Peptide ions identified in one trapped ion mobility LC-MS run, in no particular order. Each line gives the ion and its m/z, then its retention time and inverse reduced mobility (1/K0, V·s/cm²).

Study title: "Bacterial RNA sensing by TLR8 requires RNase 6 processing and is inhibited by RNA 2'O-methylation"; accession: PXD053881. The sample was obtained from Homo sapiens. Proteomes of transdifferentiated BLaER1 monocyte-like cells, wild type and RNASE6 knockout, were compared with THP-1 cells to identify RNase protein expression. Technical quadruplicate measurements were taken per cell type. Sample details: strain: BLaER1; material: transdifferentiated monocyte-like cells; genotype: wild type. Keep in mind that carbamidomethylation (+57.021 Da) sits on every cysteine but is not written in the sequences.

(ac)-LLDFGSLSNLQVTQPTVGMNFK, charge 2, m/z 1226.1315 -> 1/K0 1.279, RT 93.2 min
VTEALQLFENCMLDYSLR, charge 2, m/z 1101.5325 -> 1/K0 1.229, RT 90.5 min
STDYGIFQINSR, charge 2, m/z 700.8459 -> 1/K0 0.953, RT 61.0 min
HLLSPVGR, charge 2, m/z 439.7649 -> 1/K0 0.800, RT 14.6 min
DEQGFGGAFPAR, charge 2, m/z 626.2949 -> 1/K0 0.896, RT 44.2 min
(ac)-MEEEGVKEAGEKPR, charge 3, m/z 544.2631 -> 1/K0 0.846, RT 18.9 min
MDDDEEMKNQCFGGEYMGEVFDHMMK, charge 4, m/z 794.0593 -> 1/K0 0.950, RT 80.2 min
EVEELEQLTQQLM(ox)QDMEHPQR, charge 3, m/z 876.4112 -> 1/K0 1.032, RT 86.6 min
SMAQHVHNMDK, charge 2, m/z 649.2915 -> 1/K0 0.939, RT 6.1 min
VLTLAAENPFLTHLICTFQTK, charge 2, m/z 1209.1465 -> 1/K0 1.357, RT 90.6 min
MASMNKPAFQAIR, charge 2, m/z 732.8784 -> 1/K0 1.000, RT 33.7 min
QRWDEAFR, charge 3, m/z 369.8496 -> 1/K0 0.728, RT 28.7 min
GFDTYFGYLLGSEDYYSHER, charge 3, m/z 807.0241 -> 1/K0 0.941, RT 86.3 min
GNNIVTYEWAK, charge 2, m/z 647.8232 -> 1/K0 0.927, RT 49.3 min
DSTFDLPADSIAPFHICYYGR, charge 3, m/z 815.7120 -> 1/K0 0.923, RT 85.0 min
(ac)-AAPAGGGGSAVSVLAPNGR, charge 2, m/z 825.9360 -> 1/K0 1.150, RT 57.2 min
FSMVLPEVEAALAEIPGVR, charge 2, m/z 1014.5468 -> 1/K0 1.159, RT 94.8 min
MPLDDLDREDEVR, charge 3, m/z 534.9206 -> 1/K0 0.817, RT 45.3 min
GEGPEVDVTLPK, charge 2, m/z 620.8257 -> 1/K0 0.915, RT 48.2 min
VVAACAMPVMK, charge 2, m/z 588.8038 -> 1/K0 0.914, RT 37.8 min
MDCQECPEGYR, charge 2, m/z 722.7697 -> 1/K0 0.951, RT 15.5 min
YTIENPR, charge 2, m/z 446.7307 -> 1/K0 0.812, RT 14.9 min
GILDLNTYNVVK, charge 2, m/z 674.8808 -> 1/K0 0.961, RT 72.2 min
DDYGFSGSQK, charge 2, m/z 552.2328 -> 1/K0 0.861, RT 18.4 min
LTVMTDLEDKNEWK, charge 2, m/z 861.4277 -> 1/K0 1.094, RT 56.9 min
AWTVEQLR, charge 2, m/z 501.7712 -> 1/K0 0.834, RT 44.2 min
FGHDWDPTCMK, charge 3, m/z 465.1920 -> 1/K0 0.765, RT 38.8 min
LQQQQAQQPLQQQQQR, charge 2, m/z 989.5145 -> 1/K0 1.115, RT 13.7 min
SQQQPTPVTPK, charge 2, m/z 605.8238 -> 1/K0 0.887, RT 9.6 min
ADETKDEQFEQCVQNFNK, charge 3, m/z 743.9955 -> 1/K0 0.845, RT 46.3 min
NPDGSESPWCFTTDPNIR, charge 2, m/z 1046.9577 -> 1/K0 1.128, RT 69.2 min
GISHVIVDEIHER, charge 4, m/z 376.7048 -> 1/K0 0.753, RT 35.6 min
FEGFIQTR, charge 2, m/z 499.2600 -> 1/K0 0.839, RT 39.6 min
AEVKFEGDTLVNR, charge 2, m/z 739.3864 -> 1/K0 1.009, RT 36.2 min
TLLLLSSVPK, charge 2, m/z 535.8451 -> 1/K0 0.887, RT 68.7 min
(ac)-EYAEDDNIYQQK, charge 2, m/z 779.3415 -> 1/K0 1.012, RT 36.7 min
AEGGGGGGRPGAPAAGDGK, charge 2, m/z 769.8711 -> 1/K0 0.966, RT 5.9 min
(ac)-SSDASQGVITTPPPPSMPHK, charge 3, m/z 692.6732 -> 1/K0 0.891, RT 51.1 min
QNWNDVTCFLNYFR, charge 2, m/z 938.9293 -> 1/K0 1.106, RT 90.4 min
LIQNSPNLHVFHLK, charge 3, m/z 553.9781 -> 1/K0 0.853, RT 47.3 min
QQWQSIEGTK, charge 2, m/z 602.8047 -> 1/K0 0.915, RT 23.8 min
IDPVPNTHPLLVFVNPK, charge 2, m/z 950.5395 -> 1/K0 1.142, RT 73.0 min
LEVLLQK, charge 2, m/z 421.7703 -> 1/K0 0.769, RT 36.7 min
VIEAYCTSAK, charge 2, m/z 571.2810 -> 1/K0 0.878, RT 15.3 min
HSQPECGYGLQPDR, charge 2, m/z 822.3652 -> 1/K0 1.023, RT 15.9 min
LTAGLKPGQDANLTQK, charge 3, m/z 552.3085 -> 1/K0 0.793, RT 24.9 min
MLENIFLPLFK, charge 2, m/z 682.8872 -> 1/K0 0.964, RT 91.3 min
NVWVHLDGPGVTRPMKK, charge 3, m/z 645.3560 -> 1/K0 0.862, RT 37.3 min
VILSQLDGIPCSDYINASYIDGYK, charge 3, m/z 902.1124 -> 1/K0 1.016, RT 85.0 min
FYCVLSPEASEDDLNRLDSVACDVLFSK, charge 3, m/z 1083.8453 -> 1/K0 1.065, RT 90.5 min
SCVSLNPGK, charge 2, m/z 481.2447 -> 1/K0 0.802, RT 13.7 min
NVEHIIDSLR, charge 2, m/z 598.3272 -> 1/K0 0.946, RT 48.5 min
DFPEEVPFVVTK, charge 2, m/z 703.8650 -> 1/K0 0.957, RT 76.9 min
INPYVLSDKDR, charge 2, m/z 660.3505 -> 1/K0 0.971, RT 28.5 min
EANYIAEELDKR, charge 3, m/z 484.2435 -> 1/K0 0.784, RT 40.4 min
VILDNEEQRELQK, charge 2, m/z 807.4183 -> 1/K0 1.071, RT 26.4 min
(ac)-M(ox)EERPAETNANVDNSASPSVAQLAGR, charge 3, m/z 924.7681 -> 1/K0 0.987, RT 48.9 min
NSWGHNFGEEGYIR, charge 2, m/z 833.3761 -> 1/K0 1.048, RT 42.7 min
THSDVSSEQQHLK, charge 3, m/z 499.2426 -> 1/K0 0.810, RT 6.1 min
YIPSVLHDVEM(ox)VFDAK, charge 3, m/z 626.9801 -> 1/K0 0.866, RT 85.1 min
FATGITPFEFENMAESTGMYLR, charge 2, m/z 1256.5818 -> 1/K0 1.298, RT 90.0 min
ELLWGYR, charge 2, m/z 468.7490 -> 1/K0 0.777, RT 56.5 min
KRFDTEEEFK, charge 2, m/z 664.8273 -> 1/K0 0.941, RT 11.9 min
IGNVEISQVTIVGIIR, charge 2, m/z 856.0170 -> 1/K0 1.081, RT 82.6 min